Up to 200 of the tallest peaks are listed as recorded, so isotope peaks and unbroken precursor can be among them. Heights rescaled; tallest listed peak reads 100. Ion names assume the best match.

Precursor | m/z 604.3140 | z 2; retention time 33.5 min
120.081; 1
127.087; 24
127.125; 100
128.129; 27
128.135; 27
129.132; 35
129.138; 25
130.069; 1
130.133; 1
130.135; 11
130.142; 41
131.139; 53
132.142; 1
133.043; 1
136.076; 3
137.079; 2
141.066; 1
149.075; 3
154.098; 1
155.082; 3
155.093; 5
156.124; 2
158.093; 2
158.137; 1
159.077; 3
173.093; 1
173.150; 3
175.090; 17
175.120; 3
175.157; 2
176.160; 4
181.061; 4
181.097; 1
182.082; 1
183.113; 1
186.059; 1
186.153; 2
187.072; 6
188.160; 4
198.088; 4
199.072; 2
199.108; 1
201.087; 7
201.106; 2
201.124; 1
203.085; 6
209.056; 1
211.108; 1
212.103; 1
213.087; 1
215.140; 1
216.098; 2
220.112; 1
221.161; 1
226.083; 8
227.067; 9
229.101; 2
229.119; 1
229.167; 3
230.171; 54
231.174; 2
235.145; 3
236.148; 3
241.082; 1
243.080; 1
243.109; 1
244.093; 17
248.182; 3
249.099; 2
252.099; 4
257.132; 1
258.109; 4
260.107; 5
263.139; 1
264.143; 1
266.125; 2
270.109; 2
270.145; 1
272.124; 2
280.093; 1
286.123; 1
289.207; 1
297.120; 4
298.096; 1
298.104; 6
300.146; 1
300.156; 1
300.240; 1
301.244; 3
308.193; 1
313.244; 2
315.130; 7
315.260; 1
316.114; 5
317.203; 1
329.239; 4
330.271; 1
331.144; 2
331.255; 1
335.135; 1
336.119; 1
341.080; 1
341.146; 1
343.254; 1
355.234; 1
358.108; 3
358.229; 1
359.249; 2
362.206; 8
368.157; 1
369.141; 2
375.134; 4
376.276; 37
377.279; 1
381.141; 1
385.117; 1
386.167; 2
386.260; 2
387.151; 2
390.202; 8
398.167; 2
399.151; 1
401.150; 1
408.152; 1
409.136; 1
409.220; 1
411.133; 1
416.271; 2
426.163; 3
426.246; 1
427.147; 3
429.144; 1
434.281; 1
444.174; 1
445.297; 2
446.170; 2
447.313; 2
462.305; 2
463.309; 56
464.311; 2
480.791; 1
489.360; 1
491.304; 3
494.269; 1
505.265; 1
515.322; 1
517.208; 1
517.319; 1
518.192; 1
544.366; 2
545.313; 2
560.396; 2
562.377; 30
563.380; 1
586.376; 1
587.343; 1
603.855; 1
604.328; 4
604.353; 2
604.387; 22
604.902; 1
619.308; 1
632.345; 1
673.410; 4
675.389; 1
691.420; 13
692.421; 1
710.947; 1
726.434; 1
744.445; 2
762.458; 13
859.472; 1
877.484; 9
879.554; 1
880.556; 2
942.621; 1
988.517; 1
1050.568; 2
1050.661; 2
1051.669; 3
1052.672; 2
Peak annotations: 376.276 y1; 463.309 y2; 562.377 y3; 691.420 y4; 762.458 y5; 877.484 y6; 203.085 b2; 331.144 b3; 446.170 b4; 517.208 b5; 359.249 y1-NH3; 445.297 y2-H2O; 544.366 y3-H2O; 673.410 y4-H2O; 744.445 y5-H2O; 859.472 y6-H2O; 988.517 y7-NH3; 494.269 y7-H2O^2+; 429.144 b4-NH3; 175.090 a2; 159.077 int DA-CO; 173.093 int AE-CO; 187.072 int DA; 201.087 int AE; 201.124 int EV-CO; 211.108 int EV-H2O; 216.098 int QD-CO; 229.119 int EV; 244.093 int QD; 260.107 int MQ; 298.104 int DAE-H2O; 300.156 int AEV; 315.130 int QDA; 316.114 int DAE; 375.134 int MQD; 444.174 int QDAE; 230.171 whole tag; 127.125 reporter ion; 128.129 reporter ion; 128.135 reporter ion; 129.132 reporter ion; 129.138 reporter ion; 130.133 reporter ion; 130.135 reporter ion; 130.142 reporter ion; 131.139 reporter ion; 132.142 reporter ion isotope; 231.174 whole tag isotope; 377.279 y1 isotope; 464.311 y2 isotope; 563.380 y3 isotope; 692.421 y4 isotope
Hits:
  AMQDAEVSK[TMT6plex], probability 99%
Calculated mass: 1206.6117 Da; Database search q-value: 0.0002; From protein: Stress-70 protein, mitochondrial (Hspa9, P38647); Position in protein: 369-377

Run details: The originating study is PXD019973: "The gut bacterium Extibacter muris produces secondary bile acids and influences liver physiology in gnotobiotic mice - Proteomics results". The sample is from Mus musculus. Experimental condition: material: liver. Digest: trypsin. Instrument used: Q Exactive HF.